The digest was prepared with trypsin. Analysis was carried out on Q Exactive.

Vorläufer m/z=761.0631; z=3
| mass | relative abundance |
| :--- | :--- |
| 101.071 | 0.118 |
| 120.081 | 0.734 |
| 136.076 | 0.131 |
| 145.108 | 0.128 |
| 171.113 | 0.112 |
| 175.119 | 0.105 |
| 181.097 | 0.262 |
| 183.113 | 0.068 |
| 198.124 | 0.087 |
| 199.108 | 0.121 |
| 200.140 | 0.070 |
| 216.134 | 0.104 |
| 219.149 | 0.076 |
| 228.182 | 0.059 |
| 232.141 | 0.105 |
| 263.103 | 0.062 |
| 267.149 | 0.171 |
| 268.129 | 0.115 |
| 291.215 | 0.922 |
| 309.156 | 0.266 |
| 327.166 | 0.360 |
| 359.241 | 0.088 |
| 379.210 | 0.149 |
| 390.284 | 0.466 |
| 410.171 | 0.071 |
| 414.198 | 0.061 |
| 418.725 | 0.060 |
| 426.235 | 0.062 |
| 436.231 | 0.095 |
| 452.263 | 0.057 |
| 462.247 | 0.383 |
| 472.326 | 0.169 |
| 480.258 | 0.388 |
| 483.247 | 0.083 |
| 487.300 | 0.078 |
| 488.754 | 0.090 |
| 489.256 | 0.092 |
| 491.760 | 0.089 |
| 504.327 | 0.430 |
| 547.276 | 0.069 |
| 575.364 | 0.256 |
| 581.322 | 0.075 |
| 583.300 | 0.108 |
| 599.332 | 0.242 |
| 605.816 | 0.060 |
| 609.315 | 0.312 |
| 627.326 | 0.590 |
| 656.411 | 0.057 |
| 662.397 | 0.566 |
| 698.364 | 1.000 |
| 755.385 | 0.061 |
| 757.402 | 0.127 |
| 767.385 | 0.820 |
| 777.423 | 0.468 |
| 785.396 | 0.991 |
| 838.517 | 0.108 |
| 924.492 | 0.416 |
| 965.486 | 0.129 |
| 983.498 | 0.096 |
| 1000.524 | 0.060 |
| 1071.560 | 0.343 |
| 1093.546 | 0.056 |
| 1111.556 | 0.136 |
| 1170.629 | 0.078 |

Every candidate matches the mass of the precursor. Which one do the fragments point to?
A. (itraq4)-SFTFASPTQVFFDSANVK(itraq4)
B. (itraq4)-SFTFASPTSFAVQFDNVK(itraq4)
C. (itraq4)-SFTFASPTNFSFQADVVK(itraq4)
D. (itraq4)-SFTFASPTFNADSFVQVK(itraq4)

A

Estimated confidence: 99%
Peak annotations: 698.364 [b5] | 785.396 [b6] | 291.215 [y1] | 767.385 [b6-18] | 120.081 [imm(F)] | 627.326 [b4] | 662.397 [y5] | 777.423 [y6] | 390.284 [y2] | 504.327 [y3] | 924.492 [y7] | 480.258 [b3] | 462.247 [b3-18] | 327.166 [internal PTQ] | 1071.560 [y8] | 609.315 [b4-18] | 309.156 [internal PTQ-18] | 181.097 [internal PT-18] | 575.364 [y4] | 599.332 [a4] | 379.210 [b2] | 1111.556 [b9] | 965.486 [b8-18] | 145.108 [tag ion] | 757.402 [a6] | 199.108 [internal PT] | 101.071 [imm(Q)] | 171.113 [internal PT-28] | 232.141 [b1] | 983.498 [b8] | 487.300 [y3-17] | 1170.629 [y9] | 410.171 [internal FFD] | 263.103 [internal FD] | 426.235 [internal PTQV] | 755.385 [parent-17^3] | 414.198 [internal SPTQ] | 452.263 [a3] | 1093.546 [b9-18]